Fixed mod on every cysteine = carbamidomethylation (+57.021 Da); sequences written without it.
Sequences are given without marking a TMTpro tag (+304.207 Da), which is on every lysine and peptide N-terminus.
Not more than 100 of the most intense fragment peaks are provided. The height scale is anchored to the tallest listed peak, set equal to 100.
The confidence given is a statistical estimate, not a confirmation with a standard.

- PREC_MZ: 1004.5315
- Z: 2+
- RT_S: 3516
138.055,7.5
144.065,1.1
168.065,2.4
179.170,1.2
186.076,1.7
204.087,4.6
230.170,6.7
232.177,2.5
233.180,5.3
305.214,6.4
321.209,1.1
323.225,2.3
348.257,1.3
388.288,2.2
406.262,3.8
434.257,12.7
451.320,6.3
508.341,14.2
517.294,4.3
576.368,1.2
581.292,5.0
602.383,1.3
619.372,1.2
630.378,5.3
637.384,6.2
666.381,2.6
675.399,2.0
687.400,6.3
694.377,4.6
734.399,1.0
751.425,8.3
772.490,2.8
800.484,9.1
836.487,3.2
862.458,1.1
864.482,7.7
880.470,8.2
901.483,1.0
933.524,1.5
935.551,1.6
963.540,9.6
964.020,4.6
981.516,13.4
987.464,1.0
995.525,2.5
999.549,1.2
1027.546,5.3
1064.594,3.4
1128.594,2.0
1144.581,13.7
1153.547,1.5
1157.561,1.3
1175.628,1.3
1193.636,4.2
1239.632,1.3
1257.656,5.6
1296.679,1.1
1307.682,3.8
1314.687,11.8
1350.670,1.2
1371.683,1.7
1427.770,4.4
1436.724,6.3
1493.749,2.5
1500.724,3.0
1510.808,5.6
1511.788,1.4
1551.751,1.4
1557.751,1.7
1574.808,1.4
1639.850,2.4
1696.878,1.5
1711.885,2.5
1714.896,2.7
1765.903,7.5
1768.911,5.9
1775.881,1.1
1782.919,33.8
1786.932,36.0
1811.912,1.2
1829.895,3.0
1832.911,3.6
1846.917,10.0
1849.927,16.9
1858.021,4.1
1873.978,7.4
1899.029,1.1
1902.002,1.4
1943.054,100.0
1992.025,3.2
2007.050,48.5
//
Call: EM(ox)LGLYTENEGK (0.99)
Modified residues: oxidation on M2
Elemental formula: C75[13C]14H144N16[15N]4O29S
Theoretical neutral mass: 2007.0480 Da
Mass error: +0.2 ppm
Explained intensity: 36%
Backbone bonds with an ion: 10 of 11
Source protein: Heat shock 70 kDa protein 4 (Hspa4, O88600)
Species: Rattus norvegicus
Order not fixed by the main ion series: G4-L5
Peak assignments: 305.21 (cleaved tag), 406.26 (a1), 434.26 (b1), 451.32 (y1), 508.34 (y2), 517.29 (b2-64), 581.29 (b2), 619.37 (y3-18), 630.38 (b3-64), 637.38 (y3), 666.38 (a3), 687.40 (b4-64), 694.38 (b3), 734.40 (y4-17), 751.43 (y4), 800.48 (b5-64), 836.49 (a5), 862.46 (y5-18), 864.48 (b5), 880.47 (y5), 981.52 (y6), 995.53 (precursor-18(2+)), 999.55 (a6), 1027.55 (b6), 1064.59 (b7-64), 1128.59 (b7), 1144.58 (y7), 1193.64 (b8-64), 1239.63 (b8-18), 1296.68 (y9-18), 1307.68 (b9-64), 1314.69 (y9), 1371.68 (b9), 1427.77 (y10), 1436.72 (b10-64), 1493.75 (b11-64), 1500.72 (b10), 1510.81 (y11-64), 1557.75 (b11), 1574.81 (y11)

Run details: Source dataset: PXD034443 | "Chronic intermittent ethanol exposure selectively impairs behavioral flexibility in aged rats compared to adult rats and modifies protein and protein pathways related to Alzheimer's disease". Sample source (organism): Rattus norvegicus. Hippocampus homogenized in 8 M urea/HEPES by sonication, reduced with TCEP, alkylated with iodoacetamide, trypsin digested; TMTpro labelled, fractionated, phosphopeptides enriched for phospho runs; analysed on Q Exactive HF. The sample: material: hippocampus; time: aged (70 weeks old at start); tmt mix: ethanol gavage and water gavage rats; fraction: 1. Enzyme used for proteolysis: trypsin. MS instrument: Q Exactive HF.